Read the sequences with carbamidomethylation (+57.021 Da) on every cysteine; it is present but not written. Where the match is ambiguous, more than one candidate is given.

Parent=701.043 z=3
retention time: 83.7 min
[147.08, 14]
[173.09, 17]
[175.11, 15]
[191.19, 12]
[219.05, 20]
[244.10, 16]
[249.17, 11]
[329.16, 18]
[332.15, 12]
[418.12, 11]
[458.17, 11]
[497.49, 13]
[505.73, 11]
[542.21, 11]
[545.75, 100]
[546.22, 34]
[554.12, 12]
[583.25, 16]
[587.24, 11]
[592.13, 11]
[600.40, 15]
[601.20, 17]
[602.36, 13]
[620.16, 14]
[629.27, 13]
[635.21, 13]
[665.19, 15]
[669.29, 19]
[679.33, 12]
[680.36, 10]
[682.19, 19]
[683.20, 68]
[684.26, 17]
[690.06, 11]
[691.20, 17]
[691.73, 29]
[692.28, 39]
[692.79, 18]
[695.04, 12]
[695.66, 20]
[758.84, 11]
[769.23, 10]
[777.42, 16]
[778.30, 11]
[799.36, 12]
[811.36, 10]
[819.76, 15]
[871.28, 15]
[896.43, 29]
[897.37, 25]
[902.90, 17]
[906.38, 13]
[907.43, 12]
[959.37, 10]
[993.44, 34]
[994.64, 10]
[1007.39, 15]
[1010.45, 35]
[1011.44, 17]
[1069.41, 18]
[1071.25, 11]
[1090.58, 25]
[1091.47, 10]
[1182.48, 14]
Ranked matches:
- SSQGPSKPQLPPPPSIPSGNK picked at isotope +1 0.90
Chemical formula: C92H150N26O30; Bonds covered: 7 of 20; Observed mass: 2100.107 Da (M+1 peak); Order taken from the database: Q3-P8, Q9-L10, P14-N20
Assigned peaks: 147.08 -> y1, 175.11 -> b2, 244.10 -> y2-NH3, 505.73 -> b10++, 545.75 -> y11++, 769.23 -> b8, 799.36 -> y8, 896.43 -> y9, 993.44 -> y10, 994.64 -> y10 isotope, 1010.45 -> b10, 1011.44 -> b10 isotope, 1090.58 -> y11, 1091.47 -> y11 isotope

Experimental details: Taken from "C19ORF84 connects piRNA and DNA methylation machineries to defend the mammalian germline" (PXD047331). The sample comes from Mus musculus. Proteolytic enzyme: trypsin. Mass spectrometer: Orbitrap Fusion Lumos. Fragmentation method: HCD. Fragment m/z values are accurate only to about 0.5.